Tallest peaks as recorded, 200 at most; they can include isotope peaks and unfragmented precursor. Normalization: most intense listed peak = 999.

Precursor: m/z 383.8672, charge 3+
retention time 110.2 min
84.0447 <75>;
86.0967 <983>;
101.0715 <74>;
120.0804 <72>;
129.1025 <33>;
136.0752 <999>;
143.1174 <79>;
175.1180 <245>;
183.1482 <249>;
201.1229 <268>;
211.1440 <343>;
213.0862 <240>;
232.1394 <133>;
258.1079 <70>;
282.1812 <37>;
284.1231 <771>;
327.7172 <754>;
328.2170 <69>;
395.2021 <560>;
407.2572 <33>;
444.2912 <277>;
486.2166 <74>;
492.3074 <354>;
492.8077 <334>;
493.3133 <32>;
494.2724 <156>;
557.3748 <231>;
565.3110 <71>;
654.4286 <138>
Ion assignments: 84.04 = imm(E-18) | 86.10 = imm(L/I) | 101.07 = imm(Q) | 136.08 = imm(Y) | 175.12 = y1 | 201.12 = a2 | 232.14 = y2 | 258.11 = int(QE) | 395.20 = y3 | 486.22 = b4 | 494.27 = y4 | 565.31 = y5
Peptide: DLQEVAVYGR
How sure: 99%
Close rivals: nothing close
Modifications: none; Formula: C50H80N14O17; Matched intensity: 48%; Bonds covered: 6 of 9; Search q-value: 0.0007; Protein's organism: Pseudomonas putida; Precursor neutral mass: 1148.580 Da

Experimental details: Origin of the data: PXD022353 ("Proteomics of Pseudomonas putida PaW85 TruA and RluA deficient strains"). Sample species: Pseudomonas putida KT2440. Sample details: strain: PaW85 (KT2440 isogenic); material: whole cells; genotype: rluA deletion; medium: M9 glucose + casamino acids; time: mid-log phase. Protease: trypsin. The mass spectrometer was LTQ Orbitrap XL.